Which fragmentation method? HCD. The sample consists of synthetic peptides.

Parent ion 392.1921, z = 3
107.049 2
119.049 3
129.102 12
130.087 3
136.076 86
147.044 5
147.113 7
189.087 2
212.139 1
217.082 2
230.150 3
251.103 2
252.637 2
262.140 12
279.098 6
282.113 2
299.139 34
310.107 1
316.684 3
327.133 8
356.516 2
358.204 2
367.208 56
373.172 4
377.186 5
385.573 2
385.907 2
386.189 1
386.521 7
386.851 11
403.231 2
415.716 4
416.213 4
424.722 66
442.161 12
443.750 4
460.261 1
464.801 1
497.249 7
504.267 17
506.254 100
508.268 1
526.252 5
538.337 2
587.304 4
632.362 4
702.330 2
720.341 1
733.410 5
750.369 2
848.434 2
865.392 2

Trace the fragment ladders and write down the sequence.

Precursor m/z = 392.1921, charge = 3+, neutral mass = 1173.554 Da.

For the y series, read from the C-terminus and start from water plus a proton (19.018):
y1 147.113: +128.095 = K
y2 262.140: +115.027 = D
y4 504.267: +242.127 = a gap that fits E + L/I, or K + N (order open)
y5 632.362: +128.095 = K
y6 733.410: +101.048 = T
y7 848.434: +115.024 = D
From the final y ion to the full peptide (MH+): 326.13 = possibly Y + Y

Here is the b series, read from the N-terminus and starting from a proton (1.007):
b2 327.133: +326.126 = possibly Y + Y
b3 442.161: +115.028 = D

So far the sequence reads [326.126 Da]DTK[242.127 Da]DK, with masses in place of the unread parts.

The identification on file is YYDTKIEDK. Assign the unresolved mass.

Gap 326.126 -> YY (326.127)
Gap 242.127 -> IE (242.127)
Calculated mass 1173.555 Da; observed 1173.554 Da.

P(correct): 99%
Fragment annotation: {"y1-H2O": 129.102, "y1-NH3": 130.087, "Imm-Y": 136.076, "y1": 147.113, "DT-CO internal": 189.087, "TK-H2O internal": 212.139, "DT internal": 217.082, "TK internal": 230.150, "YD-CO internal": 251.103, "y4²⁺": 252.637, "y2": 262.140, "YD internal": 279.098, "a2": 299.139, "y5²⁺": 316.684, "b2": 327.133, "y6-H2O²⁺": 358.204, "y6²⁺": 367.208, "y3-H2O": 373.172, "precursor-H2O³⁺": 386.189, "precursor-NH3³⁺": 386.521, "y7-H2O²⁺": 415.716, "y7-NH3²⁺": 416.213, "y7²⁺": 424.722, "b3": 442.161, "y8-H2O²⁺": 497.249, "y4": 504.267, "y8²⁺": 506.254, "y5": 632.362, "y6": 733.410, "y7": 848.434}